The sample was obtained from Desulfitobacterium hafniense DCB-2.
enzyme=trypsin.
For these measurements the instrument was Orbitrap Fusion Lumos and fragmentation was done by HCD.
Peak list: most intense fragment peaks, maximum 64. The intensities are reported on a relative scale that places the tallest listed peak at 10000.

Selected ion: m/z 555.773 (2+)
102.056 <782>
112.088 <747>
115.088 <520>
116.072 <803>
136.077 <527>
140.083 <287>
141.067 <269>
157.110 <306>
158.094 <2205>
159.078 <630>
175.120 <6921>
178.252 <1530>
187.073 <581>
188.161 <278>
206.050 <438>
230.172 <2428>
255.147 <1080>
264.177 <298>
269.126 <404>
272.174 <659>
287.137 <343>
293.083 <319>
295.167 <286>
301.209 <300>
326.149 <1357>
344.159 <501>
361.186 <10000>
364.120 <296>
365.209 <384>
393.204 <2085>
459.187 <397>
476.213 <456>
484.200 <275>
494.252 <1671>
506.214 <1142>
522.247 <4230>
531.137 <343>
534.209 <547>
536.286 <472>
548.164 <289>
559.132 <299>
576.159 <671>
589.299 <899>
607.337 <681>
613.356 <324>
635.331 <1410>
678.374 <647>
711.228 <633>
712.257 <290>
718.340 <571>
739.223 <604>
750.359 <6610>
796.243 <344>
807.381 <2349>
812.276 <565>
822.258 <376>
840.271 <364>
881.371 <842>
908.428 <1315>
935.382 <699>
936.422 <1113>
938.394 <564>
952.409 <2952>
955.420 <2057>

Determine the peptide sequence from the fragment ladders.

Charge 2+ and m/z 555.773 put the neutral mass of the precursor at 1109.531 Da.

y series read C-terminus first; origin at water plus a proton (19.018):
y1 175.120: +156.102 = R
y ion 361.186: +186.066 = a gap (could be W, or A + D, or E + G, in either order)
y ion 476.213: +115.027 = D
y ion 589.299: +113.086 = L/I
y ion 718.340: +129.041 = E
Gap between the last y ion and the whole peptide (MH+): 392.20 = M(+31.99) with the terminal +229.16

b series | from N-terminus | start H+ (1.007):
b1 393.204: +392.197 = M(+31.99) with the terminal +229.16
b2 522.247: +129.043 = E
b3 635.331: +113.084 = L/I
b4 750.359: +115.028 = D
b5 807.381: +57.022 = G
b6 936.422: +129.041 = E
From the final b ion to the whole peptide (MH+ minus water): 156.11 = R

(+229.16)-M(+31.99)ELDGER is the matched peptide, and its calculated mass is 1109.523 Da. Telling L from I takes more than these masses.

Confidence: probable
Fragment ions: 175.120 (y1), 361.186 (y3), 476.213 (y4), 589.299 (y5), 718.340 (y6), 393.204 (b1), 522.247 (b2), 635.331 (b3), 750.359 (b4), 807.381 (b5), 936.422 (b6), 157.110 (y1-H2O), 158.094 (y1-NH3), 287.137 (y2-NH3), 344.159 (y3-NH3), 459.187 (y4-NH3), 365.209 (a1), 494.252 (a2), 607.337 (a3), 908.428 (a6), 159.078 (internal-GE-CO), 187.073 (internal-GE), 102.056 (imm E), 112.088 (imm R-NH3), 230.172 (intact tag)